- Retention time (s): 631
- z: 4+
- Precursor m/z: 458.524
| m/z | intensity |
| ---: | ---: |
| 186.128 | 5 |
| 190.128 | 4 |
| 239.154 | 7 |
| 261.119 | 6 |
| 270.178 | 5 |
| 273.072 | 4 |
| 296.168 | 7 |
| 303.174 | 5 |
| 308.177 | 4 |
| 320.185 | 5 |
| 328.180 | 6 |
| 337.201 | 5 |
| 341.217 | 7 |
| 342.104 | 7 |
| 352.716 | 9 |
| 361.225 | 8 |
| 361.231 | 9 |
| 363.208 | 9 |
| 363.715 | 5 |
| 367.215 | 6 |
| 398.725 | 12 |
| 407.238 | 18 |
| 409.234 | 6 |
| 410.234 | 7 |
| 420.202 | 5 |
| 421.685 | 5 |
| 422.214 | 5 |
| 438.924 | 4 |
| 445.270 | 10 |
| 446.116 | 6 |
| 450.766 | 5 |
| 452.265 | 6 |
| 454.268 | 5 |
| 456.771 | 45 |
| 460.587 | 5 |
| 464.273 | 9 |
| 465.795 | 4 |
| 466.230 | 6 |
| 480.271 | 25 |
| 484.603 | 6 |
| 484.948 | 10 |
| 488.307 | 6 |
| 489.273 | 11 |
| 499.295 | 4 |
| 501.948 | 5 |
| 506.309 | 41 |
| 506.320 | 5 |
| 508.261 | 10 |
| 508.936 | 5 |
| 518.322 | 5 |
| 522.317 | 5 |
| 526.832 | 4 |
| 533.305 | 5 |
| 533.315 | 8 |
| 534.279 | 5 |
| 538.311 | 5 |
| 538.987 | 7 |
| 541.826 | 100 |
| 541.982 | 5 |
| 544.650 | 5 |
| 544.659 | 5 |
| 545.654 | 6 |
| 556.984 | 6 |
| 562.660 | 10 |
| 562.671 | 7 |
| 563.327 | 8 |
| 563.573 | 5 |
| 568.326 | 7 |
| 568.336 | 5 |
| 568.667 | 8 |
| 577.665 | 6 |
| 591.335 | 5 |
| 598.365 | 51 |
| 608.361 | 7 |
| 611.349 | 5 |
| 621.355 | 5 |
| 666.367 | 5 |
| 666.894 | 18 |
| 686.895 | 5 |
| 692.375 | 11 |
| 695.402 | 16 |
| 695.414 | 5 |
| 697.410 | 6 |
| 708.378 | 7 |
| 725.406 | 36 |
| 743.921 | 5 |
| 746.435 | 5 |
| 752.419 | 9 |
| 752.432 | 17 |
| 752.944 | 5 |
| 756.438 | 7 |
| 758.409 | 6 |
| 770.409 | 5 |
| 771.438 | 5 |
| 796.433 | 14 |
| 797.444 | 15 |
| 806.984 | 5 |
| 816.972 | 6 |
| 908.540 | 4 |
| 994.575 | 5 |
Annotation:
489.27: y4
407.24: y7++
456.77: y8++
506.31: y9++
541.83: y10++
598.37: y11++
666.89: y12++
695.40: y13++
752.43: y14++
501.95: y14+++
544.65: y15+++
568.34: y16+++
499.30: b5
725.41: y6-NH3
363.21: y6-NH3++
796.43: y7-NH3
398.73: y7-NH3++
994.58: y9-NH3
533.32: y10-NH3++
686.90: y13-NH3++
743.92: y14-NH3++
454.27: precursor-NH3++++
270.18: internal AVV
341.22: internal AVVA
422.21: internal NGHL
568.67: y16+++ M+1
Suggested sequence: KAKNGHLAVVAPRLNSR
ID confidence: 99%
Chemical formula: C79H139N29O21
Cleavages seen: 11 of 16
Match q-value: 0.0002
Protein: Unconventional myosin-Ic (Myo1c, Q9WTI7)
Residues: 1047-1063
Neutral mass: 1830.067 Da

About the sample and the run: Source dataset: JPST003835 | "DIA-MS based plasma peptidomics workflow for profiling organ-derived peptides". The sample was obtained from Mus musculus. Experimental condition: material: kidney; extract: endogenous peptide extract. The peptides were analyzed without enzymatic digestion. MS used: timsTOF HT.